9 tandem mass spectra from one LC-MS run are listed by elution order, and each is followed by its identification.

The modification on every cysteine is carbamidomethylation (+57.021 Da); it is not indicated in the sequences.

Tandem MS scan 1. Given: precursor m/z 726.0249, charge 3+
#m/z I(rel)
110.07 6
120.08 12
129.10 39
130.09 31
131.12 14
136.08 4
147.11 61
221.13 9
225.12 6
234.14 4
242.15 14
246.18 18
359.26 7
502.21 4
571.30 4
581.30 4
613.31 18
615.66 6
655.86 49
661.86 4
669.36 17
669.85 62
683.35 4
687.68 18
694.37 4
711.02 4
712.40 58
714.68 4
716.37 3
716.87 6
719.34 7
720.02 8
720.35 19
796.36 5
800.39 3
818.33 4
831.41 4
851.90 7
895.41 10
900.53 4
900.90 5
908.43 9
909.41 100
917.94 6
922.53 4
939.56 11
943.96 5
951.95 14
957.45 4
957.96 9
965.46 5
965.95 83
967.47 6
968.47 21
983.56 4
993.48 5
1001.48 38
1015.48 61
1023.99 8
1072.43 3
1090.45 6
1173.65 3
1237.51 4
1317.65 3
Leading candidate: DSESRNENASFPRTPELVK
Confidence: 0.90
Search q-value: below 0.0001
Labelled peaks: 120.08: immonium F | 129.10: y1-H2O | 130.09: y1-NH3 | 147.11: y1 | 246.18: y2 | 359.26: y3 | 502.21: b9++ | 581.30: PRTPE internal | 615.66: y16+++ | 687.68: y18+++ | 720.02: precursor-H2O+++ | 720.35: precursor-NH3+++ | 796.36: b14++ | 818.33: b7 | 900.90: b16-NH3++ | 909.41: b16++ | 922.53: y8-NH3 | 939.56: y8 | 965.95: b17++ | 1015.48: b18++ | 1072.43: b10-H2O | 1090.45: b10 | 1237.51: b11

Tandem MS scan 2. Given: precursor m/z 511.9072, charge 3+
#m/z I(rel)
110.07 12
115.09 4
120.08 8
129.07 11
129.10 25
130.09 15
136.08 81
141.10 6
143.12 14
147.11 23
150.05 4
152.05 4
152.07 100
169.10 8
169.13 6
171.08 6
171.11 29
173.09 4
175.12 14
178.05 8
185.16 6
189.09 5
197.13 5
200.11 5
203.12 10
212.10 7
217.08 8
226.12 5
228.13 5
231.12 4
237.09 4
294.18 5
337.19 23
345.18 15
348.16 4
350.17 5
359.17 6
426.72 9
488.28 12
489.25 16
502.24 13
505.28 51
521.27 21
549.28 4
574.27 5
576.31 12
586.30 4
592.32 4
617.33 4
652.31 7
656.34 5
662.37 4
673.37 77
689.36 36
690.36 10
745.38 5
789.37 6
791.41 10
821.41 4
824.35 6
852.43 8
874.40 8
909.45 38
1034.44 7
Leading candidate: TDAVINMHTFNDR
Confidence: 0.90
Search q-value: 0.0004
Labelled peaks: 110.07: immonium H | 120.08: immonium F | 175.12: y1 | 189.09: a2 | 217.08: b2 | 574.27: y9++ | 652.31: y5 | 789.37: y6 | 1034.44: y8

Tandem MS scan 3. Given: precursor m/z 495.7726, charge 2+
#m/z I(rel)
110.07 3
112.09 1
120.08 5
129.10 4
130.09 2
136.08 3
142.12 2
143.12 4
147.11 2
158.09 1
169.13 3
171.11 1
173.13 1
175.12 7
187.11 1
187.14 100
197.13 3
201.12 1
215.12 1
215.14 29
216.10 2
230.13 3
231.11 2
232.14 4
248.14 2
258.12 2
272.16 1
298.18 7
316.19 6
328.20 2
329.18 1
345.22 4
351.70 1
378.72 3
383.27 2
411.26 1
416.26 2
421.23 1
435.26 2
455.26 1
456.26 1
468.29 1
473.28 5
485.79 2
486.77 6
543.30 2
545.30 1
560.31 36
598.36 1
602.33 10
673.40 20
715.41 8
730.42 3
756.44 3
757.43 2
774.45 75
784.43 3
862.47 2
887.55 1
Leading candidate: QFLGELQR
Confidence: 0.90
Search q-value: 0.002
Labelled peaks: 112.09: immonium R-NH3 | 120.08: immonium F | 158.09: y1-NH3 | 175.12: y1 | 248.14: a2 | 258.12: b2-H2O | 416.26: y3 | 486.77: precursor-H2O++ | 545.30: y4 | 602.33: y5 | 715.41: y6 | 862.47: y7
Looks chimeric with: TLTLSQIGR (2+), giving 215.14: b2 | 232.14: y2 | 316.19: b3 | 345.22: y3 | 473.28: y4 | 560.31: y5 | 673.40: y6 | 774.45: y7

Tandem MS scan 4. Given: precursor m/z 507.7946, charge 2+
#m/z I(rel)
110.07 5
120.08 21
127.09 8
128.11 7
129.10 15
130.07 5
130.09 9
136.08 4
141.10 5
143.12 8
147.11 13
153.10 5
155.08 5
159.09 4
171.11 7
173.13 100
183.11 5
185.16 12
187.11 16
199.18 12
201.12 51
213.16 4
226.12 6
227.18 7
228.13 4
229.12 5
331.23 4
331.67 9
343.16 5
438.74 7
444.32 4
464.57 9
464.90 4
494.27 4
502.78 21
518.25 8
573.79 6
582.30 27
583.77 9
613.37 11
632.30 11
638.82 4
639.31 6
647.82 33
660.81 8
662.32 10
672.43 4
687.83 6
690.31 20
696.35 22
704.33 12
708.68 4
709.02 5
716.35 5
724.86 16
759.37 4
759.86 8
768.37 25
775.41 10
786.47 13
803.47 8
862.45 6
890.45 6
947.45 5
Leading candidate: DLNEVIAIK
Confidence: 0.90
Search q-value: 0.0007
Labelled peaks: 129.10: y1-H2O | 130.09: y1-NH3 | 147.11: y1 | 201.12: a2 | 229.12: b2 | 331.23: y3 | 343.16: b3 | 444.32: y4 | 672.43: y6 | 786.47: y7

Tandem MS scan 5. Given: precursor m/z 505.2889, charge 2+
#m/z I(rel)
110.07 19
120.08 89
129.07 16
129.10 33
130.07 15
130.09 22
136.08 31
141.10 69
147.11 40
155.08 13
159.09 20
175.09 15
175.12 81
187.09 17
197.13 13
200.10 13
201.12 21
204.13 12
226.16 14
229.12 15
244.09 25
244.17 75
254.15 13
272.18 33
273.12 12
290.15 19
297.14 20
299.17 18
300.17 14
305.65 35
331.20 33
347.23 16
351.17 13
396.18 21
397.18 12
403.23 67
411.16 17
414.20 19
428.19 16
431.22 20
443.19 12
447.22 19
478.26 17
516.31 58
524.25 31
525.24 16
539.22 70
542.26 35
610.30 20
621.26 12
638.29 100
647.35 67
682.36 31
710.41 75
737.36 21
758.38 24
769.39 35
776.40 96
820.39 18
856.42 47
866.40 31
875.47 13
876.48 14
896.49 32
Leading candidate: LWSYLTVK
Confidence: 0.90
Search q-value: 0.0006
Labelled peaks: 129.10: y1-H2O | 130.09: y1-NH3 | 136.08: immonium Y | 147.11: y1 | 159.09: immonium W | 272.18: a2 | 300.17: b2 | 347.23: y3 | 710.41: y6 | 896.49: y7
Looks chimeric with: QAVDQISSGFFSPK (3+), giving 200.10: b2 | 244.17: y2 | 299.17: b3 | 331.20: y3 | 414.20: b4 | 478.26: y4 | 542.26: b5 | 682.36: y6 | 769.39: y7 | 856.42: y8

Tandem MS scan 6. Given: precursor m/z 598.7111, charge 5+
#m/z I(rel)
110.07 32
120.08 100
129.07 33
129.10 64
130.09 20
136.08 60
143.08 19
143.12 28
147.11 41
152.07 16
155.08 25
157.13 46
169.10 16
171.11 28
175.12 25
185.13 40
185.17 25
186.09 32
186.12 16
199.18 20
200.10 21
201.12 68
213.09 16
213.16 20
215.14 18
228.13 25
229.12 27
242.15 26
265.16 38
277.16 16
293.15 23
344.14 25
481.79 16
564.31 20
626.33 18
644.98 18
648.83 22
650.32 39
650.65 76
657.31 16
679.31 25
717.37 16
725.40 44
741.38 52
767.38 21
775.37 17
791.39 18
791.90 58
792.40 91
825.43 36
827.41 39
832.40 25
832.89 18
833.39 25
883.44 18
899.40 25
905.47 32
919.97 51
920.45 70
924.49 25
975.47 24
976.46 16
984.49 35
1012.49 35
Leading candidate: AGAPPGLFNVVQGGAATGQFLCHHREVAK
Confidence: 0.90
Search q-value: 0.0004
Labelled peaks: 110.07: immonium H | 120.08: immonium F | 129.07: b2 | 129.10: y1-H2O | 130.09: y1-NH3 | 147.11: y1 | 186.09: GGA internal | 200.10: b3 | 201.12: y2-NH3 | 564.31: b7 | 626.33: PPGLFN internal | 648.83: y10++ | 741.38: y12++ | 791.90: y13++ | 792.40: y13++ 13C | 825.43: b9 | 827.41: y14++ | 919.97: y17++ | 924.49: b10 | 975.47: y18-NH3++

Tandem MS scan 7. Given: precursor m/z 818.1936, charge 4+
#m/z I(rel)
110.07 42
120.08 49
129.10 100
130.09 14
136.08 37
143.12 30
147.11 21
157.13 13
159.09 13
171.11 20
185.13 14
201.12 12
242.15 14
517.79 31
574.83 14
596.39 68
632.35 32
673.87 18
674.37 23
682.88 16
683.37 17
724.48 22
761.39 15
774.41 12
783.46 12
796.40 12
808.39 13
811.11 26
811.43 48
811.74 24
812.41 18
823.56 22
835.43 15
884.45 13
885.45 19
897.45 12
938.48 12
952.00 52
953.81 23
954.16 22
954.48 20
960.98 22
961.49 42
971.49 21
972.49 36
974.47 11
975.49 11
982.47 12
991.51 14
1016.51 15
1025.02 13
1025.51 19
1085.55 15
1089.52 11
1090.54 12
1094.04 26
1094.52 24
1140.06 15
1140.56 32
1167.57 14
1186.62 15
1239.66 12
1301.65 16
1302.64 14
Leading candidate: IAILHENFTTVKPEDAYEDFIVKPPVRK
Confidence: 0.90
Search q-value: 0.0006
Labelled peaks: 110.07: immonium H | 120.08: immonium F | 129.10: y1-H2O | 130.09: y1-NH3 | 136.08: immonium Y | 147.11: y1 | 157.13: a2 | 185.13: b2 | 596.39: y5 | 724.48: y6 | 774.41: b7-NH3 | 823.56: y7 | 952.00: y16++ | 953.81: y24+++ | 991.51: y25+++ | 1094.04: b19++ | 1167.57: b20++ | 1239.66: b11

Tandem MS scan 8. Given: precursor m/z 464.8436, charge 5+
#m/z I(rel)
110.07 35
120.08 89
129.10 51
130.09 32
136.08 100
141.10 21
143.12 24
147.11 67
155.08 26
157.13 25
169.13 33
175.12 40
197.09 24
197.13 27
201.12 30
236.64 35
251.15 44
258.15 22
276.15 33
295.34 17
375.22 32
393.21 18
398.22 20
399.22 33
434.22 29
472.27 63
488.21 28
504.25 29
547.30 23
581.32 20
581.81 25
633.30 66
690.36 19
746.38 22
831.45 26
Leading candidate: ARFEELNADLFRGTLDPVEK
Confidence: 0.90
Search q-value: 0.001
Labelled peaks: 120.08: immonium F | 129.10: y1-H2O | 130.09: y1-NH3 | 147.11: y1 | 169.13: PV-CO internal | 197.13: PV internal | 236.64: y4++ | 258.15: y2-H2O | 276.15: y2 | 375.22: b3 | 472.27: y4 | 504.25: b4 | 581.32: y10++ | 633.30: b5 | 746.38: b6

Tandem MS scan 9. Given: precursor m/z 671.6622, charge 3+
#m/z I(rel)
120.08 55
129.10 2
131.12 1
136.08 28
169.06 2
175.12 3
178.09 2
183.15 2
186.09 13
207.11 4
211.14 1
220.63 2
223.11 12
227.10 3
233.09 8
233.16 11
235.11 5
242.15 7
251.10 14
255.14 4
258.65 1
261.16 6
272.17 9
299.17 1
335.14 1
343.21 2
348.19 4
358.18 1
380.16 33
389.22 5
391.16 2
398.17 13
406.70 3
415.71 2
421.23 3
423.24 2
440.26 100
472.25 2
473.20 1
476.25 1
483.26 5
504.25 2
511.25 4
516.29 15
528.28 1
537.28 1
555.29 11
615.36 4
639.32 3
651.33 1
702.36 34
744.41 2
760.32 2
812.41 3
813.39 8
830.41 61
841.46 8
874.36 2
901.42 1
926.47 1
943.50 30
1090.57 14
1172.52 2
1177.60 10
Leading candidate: ANIPIM[+15.9949]DTGENPEVPFPR
Confidence: 0.90
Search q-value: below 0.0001
Labelled peaks: 120.08: immonium F | 169.06: b2-NH3 | 175.12: y1 | 186.09: b2 | 255.14: y2-NH3 | 258.65: y4++ | 272.17: y2 | 299.17: b3 | 358.18: PIM[+15.9949] internal | 421.23: y7++ | 473.20: PIM[+15.9949]D internal | 516.29: y4 | 615.36: y5 | 639.32: b6-NH3 | 744.41: y6 | 841.46: y7 | 1172.52: b11

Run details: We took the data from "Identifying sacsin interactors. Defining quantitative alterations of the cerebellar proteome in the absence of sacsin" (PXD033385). Organisms in this study: Homo sapiens and Mus musculus. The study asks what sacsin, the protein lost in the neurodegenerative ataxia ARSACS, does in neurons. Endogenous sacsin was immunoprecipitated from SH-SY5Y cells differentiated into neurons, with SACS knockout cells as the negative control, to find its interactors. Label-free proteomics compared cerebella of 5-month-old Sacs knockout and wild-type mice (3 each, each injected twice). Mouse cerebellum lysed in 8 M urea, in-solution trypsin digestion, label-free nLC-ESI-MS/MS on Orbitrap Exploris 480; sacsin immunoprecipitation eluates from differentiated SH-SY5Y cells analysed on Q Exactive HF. Sample details: strain: C57BL/6; material: cerebellum; genotype: Sacs knockout; extract: whole tissue lysate (8 M urea); method: Orbitrap Exploris 480. Proteolytic enzyme: trypsin. Peptide fragmentation: HCD.